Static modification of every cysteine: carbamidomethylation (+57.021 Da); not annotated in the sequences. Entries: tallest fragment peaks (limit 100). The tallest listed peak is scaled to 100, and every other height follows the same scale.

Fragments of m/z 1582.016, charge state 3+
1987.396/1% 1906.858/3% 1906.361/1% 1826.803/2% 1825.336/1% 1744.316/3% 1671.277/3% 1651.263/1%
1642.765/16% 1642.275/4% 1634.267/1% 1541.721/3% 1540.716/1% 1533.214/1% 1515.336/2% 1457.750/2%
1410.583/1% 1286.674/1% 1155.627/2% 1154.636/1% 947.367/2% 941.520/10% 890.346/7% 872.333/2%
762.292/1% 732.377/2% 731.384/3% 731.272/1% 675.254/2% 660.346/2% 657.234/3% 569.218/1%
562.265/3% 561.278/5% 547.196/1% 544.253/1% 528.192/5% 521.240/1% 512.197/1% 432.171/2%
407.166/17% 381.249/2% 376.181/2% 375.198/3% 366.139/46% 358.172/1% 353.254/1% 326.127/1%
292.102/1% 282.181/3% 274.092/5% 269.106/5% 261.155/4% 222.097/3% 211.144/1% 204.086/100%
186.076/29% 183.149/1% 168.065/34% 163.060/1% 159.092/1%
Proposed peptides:
1. MHYDQSQPPYYNVTAMNVPIAVWNGGK plus an N-glycan near 1664 Da; its composition is open: 90%
Peak identities: imm(W) 159.092, oxonium HexNAc-2H2O 168.065, internal PI-CO 183.149, oxonium HexNAc-H2O 186.076, oxonium HexNAc 204.086, internal PI 211.144, y3 261.155, b2 269.106, internal PIA 282.181, y4-NH3 358.172, oxonium HexHexNAc 366.139, y4 375.198, internal VPIA 381.249, b3 432.171, internal PPYY 521.240, oxonium Hex2HexNAc 528.192, y5-NH3 544.253, b4 547.196, y5 561.278, y6 660.346, b5 675.254, y7 731.384, b6 762.292, b7-H2O 872.333, b7 890.346, y9 941.520, y11 1154.636, b11 1410.583, y14 1457.750, Y0++ 1540.716, Y1++ 1642.275

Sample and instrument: Proteolytic enzyme: trypsin. The data were collected using HCD fragmentation.